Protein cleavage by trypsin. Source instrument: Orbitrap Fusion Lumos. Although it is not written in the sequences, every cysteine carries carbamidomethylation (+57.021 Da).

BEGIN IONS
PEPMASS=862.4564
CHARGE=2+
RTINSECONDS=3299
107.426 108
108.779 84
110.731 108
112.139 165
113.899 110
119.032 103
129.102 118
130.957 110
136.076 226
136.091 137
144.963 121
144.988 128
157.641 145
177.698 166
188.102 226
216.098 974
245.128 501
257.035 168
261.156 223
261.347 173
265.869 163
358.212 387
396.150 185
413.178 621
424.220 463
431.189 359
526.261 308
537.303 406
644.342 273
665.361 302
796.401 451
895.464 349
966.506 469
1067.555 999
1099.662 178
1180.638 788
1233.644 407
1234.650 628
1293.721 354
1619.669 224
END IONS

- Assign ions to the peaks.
  261.156 -> y2, 424.220 -> y3, 537.303 -> y4, 665.361 -> y5, 796.401 -> y6, 895.464 -> y7, 966.506 -> y8, 1067.555 -> y9, 1180.638 -> y10, 1293.721 -> y11, 216.098 -> b2, 431.189 -> b4, 129.102 -> y1-H2O, 413.178 -> b4-H2O, 526.261 -> b5-H2O, 188.102 -> a2, 136.076 -> Y immonium

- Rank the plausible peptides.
  #1 NTNTLLTAVMQLYNK (high)

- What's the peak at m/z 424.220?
  The peak at m/z 424.220 belongs to y3, i.e. the last 3 residues (YNK), charge 1+.

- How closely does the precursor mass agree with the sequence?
  The error is +0.5 ppm, given a calculated m/z of 862.4560.